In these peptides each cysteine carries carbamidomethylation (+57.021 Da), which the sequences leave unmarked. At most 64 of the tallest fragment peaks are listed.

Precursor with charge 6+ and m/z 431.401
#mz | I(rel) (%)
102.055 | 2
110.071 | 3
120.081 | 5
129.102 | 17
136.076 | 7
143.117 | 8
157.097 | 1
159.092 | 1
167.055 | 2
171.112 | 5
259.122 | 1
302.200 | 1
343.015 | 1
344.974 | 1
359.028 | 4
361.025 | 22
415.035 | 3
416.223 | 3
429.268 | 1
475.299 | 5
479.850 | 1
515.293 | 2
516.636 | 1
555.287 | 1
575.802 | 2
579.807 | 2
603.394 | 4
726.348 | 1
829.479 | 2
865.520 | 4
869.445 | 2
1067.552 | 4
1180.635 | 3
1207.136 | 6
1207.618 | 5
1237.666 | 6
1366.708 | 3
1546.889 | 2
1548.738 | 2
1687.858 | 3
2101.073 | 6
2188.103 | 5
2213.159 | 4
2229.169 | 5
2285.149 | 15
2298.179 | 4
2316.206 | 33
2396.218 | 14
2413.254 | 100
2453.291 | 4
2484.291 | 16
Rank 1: VAPSKAREYSKEGWEYVKARTK, 99%
Modifications: none
Molecular formula: C116H183N33O34
Calculated mass: 2582.3605 Da
Protein: MICOS complex subunit MIC13 (MICOS13, Q5XKP0)
Residues: 97-118
Species: Homo sapiens
Residues the ladder does not order: A6-K11, W14-E15, Y16-V17, A19-K22
Fragment ions: Imm-E 102.06 | y1-H2O 129.10 | Imm-Y 136.08 | a2 143.12 | Imm-W 159.09 | b2 171.11 | y5 2+ 302.20 | y4 475.30 | y5 603.39 | y7 865.52 | y9 1180.64 | y20 2+ 1207.14 | y10 1237.67 | y11 1366.71 | y17 2101.07 | y18 2229.17 | y19-H2O 2298.18 | y19 2316.21 | y20-NH3 2396.22 | y20 2413.25 | y21 2484.29

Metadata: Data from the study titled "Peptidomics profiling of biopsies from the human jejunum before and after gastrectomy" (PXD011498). Sample organism: Homo sapiens. The study asks whether the peptide hormone content of the human jejunum changes after total gastrectomy, which could explain the raised plasma GLP-1 and PYY seen after surgery. Jejunal biopsies taken at surgery were compared with endoscopic biopsies from the same site after surgery, using intact-peptide LC-MS/MS. Which protease was used? None; the peptides were measured undigested. Instrument: Q Exactive.